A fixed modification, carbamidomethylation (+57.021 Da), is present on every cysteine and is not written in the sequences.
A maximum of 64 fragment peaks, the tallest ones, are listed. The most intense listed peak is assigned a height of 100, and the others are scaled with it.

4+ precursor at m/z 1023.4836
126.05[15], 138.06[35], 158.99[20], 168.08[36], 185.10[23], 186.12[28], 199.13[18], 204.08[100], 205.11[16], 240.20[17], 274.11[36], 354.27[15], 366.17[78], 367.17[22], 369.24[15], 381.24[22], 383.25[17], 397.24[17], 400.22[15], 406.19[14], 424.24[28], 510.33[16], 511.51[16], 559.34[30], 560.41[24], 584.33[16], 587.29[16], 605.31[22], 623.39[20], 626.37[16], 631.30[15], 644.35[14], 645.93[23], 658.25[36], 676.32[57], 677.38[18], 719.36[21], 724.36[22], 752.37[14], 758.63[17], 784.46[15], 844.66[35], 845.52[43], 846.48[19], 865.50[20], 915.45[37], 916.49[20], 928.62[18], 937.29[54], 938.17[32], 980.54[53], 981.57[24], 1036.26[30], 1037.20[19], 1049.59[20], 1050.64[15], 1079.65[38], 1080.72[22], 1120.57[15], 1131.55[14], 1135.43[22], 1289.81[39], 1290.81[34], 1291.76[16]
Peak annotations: no ion series assigned
Putative peptide: none found

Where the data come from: The sample was obtained from Homo sapiens. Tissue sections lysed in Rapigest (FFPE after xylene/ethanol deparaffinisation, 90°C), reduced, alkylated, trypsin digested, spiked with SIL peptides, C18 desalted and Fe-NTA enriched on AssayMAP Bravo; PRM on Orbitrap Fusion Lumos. Source instrument: Orbitrap Fusion Lumos. Fragments were measured at unit resolution, so match them within 0.5 m/z.